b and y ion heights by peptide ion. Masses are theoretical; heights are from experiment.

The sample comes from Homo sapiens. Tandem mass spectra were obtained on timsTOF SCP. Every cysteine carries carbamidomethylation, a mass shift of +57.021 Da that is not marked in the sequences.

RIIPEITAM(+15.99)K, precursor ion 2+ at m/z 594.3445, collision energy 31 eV
- (294.1482,1000) y2
- (365.1853,794) y3
- (383.2765,833) b3
- (480.3293,931) b4
- (609.3719,794) b5
- (722.4559,637) b6
- (805.4124,569) y7
- (823.5036,608) b7
- (894.5407,431) b8
- (1031.5806,853) y9

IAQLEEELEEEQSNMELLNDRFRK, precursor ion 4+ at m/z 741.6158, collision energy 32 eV
- (313.1870,890) b3
- (361.2088,852) y5^2
- (426.2711,492) b4
- (474.7723,500) y7^2
- (555.3137,836) b5
- (595.8356,78) y9^2
- (606.3834,562) y4
- (661.3559,914) y10^2
- (684.3563,445) b6
- (718.3774,70) y11^2
- (761.8934,1000) y12^2
- (813.3989,867) b7
- (825.9227,703) y13^2
- (890.4440,469) y14^2
- (926.4829,523) b8
- (954.9653,812) y15^2
- (1019.4866,664) y16^2
- (1055.5255,726) b9
- (1076.0286,664) y17^2
- (1184.5681,508) b10
- (1269.5925,765) y20^2
- (1528.7013,70) b13

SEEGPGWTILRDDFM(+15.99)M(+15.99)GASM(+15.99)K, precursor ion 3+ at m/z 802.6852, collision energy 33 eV
- (217.0819,806) b2
- (403.1460,67) b4
- (743.2995,134) b7
- (802.3730,246) b14^2
- (803.3096,754) y7
- (957.4312,858) b9
- (1002.4548,798) y17^2
- (1030.9656,664) y18^2
- (1095.4868,1000) y19^2
- (1130.4714,597) b20^2

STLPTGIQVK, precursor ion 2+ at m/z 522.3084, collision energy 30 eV
- (246.1812,507) y2
- (374.2398,556) y3
- (487.3239,549) y4
- (544.3453,641) y5
- (645.3930,570) y6
- (742.4457,1000) y7
- (855.5298,430) y8

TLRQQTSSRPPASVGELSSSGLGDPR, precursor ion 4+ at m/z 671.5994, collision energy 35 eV
- (272.1717,808) y2
- (307.6665,1000) y6^2
- (351.1825,505) y7^2
- (444.2201,773) y4
- (499.2987,247) b4
- (529.7887,616) b9^2
- (557.3042,505) y5
- (578.3151,520) b10^2
- (614.3256,465) y6
- (627.3573,515) b5
- (662.3600,313) b12^2
- (701.3577,550) y7
- (705.8760,565) b13^2
- (755.4102,571) b14^2
- (783.9210,651) b15^2
- (788.3897,389) y8
- (848.4423,596) b16^2
- (875.4218,359) y9
- (904.9843,490) b17^2
- (948.5003,561) b18^2
- (1064.0431,146) b21^2

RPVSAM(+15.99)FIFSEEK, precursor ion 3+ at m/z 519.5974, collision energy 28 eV
- (254.1611,178) b2
- (276.1554,228) y2
- (320.1529,259) y5^2
- (329.6707,296) b6^2
- (353.2296,193) b3
- (403.2049,327) b7^2
- (405.1980,211) y3
- (440.2616,206) b4
- (459.7469,320) b8^2
- (492.2300,309) y4
- (511.2987,570) b5
- (523.7468,204) y8^2
- (559.2653,48) y9^2
- (639.2985,1000) y5
- (641.3184,248) b11^2
- (658.3341,502) b6
- (752.3825,305) y6
- (805.4025,327) b7
- (899.4509,349) y7
- (918.4866,24) b8